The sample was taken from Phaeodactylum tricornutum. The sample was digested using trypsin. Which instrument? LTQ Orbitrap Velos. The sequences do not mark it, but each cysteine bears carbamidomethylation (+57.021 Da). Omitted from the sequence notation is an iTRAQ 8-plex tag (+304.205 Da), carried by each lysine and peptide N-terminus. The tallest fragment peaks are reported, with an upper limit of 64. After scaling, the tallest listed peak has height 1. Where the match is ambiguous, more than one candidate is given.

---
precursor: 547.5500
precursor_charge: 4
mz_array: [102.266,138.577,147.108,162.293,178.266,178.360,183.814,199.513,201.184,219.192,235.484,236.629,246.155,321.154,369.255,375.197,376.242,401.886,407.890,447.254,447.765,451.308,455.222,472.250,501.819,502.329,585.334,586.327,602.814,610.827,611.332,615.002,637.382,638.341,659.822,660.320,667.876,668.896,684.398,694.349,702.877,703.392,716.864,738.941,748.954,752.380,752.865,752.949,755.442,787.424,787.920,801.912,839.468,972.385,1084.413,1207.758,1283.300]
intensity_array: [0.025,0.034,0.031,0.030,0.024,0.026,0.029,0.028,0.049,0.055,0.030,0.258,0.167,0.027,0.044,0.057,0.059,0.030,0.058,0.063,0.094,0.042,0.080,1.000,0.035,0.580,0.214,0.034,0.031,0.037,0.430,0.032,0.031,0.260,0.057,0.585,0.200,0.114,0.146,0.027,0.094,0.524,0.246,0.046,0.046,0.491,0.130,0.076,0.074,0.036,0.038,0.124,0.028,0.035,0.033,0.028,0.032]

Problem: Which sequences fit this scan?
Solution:
1. KNS[Phospho]EGDIAVIPEAR | probable

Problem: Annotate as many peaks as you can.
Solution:
y2 246.155
y3 375.197
y4 472.250
y4++ 236.629
y5 585.334
y6 684.398
y7 755.442
b1++ 369.255
b5++ 602.814
b6++ 660.320
b7++ 716.864
b8++ 752.380
b9++ 801.912
y4-NH3 455.222
b6-H3PO4++ 611.332
b7-H3PO4++ 667.876
b8-H3PO4++ 703.392